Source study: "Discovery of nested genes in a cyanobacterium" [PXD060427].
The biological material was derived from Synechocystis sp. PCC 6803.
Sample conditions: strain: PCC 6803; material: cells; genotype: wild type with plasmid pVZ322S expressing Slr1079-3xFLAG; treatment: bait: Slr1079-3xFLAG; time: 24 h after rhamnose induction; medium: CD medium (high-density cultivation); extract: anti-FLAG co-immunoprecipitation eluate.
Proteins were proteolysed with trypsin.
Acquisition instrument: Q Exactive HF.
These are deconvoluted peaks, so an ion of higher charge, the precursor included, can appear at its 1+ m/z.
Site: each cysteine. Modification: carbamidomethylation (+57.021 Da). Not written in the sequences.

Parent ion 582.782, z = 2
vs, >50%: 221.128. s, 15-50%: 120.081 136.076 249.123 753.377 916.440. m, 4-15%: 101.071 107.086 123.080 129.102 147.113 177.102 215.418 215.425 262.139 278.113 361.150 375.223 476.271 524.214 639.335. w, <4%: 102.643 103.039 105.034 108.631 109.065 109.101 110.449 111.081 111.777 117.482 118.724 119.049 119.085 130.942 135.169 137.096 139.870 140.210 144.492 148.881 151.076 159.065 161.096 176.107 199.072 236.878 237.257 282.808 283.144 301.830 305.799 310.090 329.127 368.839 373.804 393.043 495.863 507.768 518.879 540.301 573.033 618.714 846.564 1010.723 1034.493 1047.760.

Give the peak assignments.
y1 +K 147.113, y2 +D 262.139, y3 +I 375.223, y4 +T 476.271, y5 +Y 639.335, y6 +N 753.377, y7 +Y 916.440, b2 +TF 249.123, y1-18 129.102, a2 221.128, int(YN) 278.113, imm(F) 120.081, imm(Y) 136.076

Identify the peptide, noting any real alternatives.
TFYNYTIDK
P(correct): 99%

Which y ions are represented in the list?
y1, y2, y3, y4, y5, y6 and y7.

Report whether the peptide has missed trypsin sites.
There are none.

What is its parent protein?
DNA-directed RNA polymerase subunit beta' (rpoC2, P73334), residues 2 to 10.